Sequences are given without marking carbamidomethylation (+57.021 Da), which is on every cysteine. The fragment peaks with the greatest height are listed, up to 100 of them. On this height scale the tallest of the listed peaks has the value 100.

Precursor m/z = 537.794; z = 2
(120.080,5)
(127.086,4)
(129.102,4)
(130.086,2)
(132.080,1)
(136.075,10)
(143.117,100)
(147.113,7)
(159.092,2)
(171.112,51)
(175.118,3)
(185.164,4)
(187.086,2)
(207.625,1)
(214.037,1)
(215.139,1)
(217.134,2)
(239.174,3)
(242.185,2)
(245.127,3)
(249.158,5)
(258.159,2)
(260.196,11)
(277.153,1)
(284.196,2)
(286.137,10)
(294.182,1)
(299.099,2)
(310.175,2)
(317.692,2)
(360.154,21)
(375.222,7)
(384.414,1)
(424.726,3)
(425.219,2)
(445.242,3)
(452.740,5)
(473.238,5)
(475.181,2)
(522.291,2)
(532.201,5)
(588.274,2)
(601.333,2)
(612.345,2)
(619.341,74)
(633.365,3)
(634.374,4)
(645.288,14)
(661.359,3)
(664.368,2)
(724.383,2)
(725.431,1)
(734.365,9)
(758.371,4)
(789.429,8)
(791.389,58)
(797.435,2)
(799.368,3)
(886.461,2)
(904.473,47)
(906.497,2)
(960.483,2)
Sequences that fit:
1) AVIGDPFDLK - 0.99
Mods: none; Formula: C50H79N11O15; Matched intensity: 79%; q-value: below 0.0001; Protein's organism: Caenorhabditis elegans; Neutral mass: 1073.573 Da; Residues whose order the peaks leave open: A1-V2
Fragment matches: 143.117 a2, 619.341 y5, 791.389 y7, 171.112 b2, 904.473 y8, 360.154 int. DPF, 260.196 y2, 286.137 int. IGD, 734.365 y6, 375.222 y3, 147.113 y1, 452.740 y8(2+), 120.080 imm. F, 473.238 int. PFDL, 129.102 y1-H2O, 245.127 int. PF, 130.086 y1-NH3, 475.181 int. DPFD, 217.134 int. PF-CO, 522.291 y4, 284.196 b3, 601.333 y5-H2O, 310.175 y5(2+), 242.185 y2-H2O, 886.461 y8-H2O

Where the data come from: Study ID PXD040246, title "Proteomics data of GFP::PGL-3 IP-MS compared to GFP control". The sample is from Caenorhabditis elegans. Immunoprecipitation-mass spectrometry was used to identify protein components of PGL granules in heat-stressed Caenorhabditis elegans embryos. GFP::PGL-3 was pulled down with GFP-Trap beads from extracts of embryos grown at 26 °C and compared with a GFP-only control pull-down. Recorded for this sample: material: embryos; treatment: heat stress (26 °C); extract: GFP-Trap immunoprecipitation. Digested with trypsin. The fragmentation method was HCD, and the measurements were made on Orbitrap Exploris 480.